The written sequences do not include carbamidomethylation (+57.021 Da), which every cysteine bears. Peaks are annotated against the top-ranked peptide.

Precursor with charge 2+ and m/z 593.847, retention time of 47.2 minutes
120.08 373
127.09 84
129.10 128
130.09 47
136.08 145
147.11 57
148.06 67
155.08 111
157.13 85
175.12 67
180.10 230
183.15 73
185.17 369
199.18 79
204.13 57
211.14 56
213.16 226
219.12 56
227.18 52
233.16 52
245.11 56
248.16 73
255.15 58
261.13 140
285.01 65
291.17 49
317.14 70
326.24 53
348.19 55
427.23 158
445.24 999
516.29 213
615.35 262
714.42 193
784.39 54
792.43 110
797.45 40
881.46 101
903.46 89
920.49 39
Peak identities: 127.09 int. PG-CO, 129.10 y1-H2O, 130.09 y1-NH3, 147.11 y1, 155.08 int. PG, 183.15 int. LP-CO, 185.17 a2, 199.18 int. IL-CO, 204.13 y2, 211.14 int. LP, 213.16 b2, 227.18 int. IL, 261.13 int. LM[Oxidation], 291.17 y3, 326.24 b3, 348.19 y4, 427.23 y5-H2O, 445.24 y5, 615.35 y7, 714.42 y8, 797.45 y9-CH4SO
Leading candidate: VILM[Oxidation]VGLPGSGK
Match confidence: very high
Alternative assignments: nothing close
Elemental formula: C53H95N13O15S; Share of listed intensity explained: 62%; Source protein: Heterogeneous nuclear ribonucleoprotein U-like protein 2 (Hnrnpul2, Q00PI9); Location: 452-463; Species: Mus musculus; Residues the ladder does not order: V1-I2, G6-L7

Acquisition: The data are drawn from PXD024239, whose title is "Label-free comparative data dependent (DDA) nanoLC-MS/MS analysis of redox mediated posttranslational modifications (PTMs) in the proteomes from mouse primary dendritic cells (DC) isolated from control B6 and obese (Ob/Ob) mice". Sample origin: Mus musculus. Digestion protease: trypsin. These spectra were measured on Q Exactive HF.